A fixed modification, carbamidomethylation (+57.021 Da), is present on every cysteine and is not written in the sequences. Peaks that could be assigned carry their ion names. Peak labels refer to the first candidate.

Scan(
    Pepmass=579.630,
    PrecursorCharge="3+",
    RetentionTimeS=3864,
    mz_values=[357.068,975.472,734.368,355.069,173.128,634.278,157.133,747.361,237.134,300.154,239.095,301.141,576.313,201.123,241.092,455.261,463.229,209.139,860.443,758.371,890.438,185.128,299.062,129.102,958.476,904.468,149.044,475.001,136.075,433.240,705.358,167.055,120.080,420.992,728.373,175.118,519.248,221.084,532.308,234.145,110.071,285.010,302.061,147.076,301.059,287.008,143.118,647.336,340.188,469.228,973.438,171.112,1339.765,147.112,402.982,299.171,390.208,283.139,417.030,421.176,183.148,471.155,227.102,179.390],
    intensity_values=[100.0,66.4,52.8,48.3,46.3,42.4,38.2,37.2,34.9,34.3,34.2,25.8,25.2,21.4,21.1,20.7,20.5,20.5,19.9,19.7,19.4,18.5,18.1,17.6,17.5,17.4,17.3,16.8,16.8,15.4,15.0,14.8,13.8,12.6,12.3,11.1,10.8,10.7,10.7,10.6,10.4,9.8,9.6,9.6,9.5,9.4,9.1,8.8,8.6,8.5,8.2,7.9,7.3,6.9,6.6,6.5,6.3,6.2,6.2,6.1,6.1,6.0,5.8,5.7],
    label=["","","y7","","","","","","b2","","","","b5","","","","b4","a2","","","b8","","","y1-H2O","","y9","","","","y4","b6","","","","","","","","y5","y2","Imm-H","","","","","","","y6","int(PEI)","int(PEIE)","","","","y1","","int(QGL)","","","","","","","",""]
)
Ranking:
- HVPEIEQGLSDVAQSK | secure, 99%
Chemical formula: C74H121N21O27
Calculated monoisotopic mass: 1735.8741 Da
Matched intensity: 26%
Cleavages seen: 12 of 15
Another precursor seems to contribute: AIDLIDEAGSR (2+, m/z 580.30): 175.118 [y1] | 185.128 [b2] | 300.154 [b3] | 390.208 [y4] | 519.248 [y5] | 634.278 [y6] | 747.361 [y7] | 860.443 [y8] | 975.472 [y9]

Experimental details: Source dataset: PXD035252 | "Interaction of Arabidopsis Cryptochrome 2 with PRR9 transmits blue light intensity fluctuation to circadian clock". The sample is from Arabidopsis thaliana. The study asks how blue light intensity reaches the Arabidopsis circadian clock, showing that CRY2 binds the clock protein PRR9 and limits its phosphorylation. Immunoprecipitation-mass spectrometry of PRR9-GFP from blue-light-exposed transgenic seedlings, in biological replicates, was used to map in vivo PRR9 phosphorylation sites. The sample: genotype: PRR9:PRR9-GFP transgenic; material: seedlings; treatment: blue light 40 µmol m-2 s-1; time: 5 h blue light from ZT0 (ZT5); medium: MS medium with 3% sucrose; extract: GFP-Trap immunoprecipitation of PRR9-GFP, on-bead trypsin digest. The digest was prepared with trypsin. Precursors were fragmented using HCD; instrument: Orbitrap Fusion Lumos.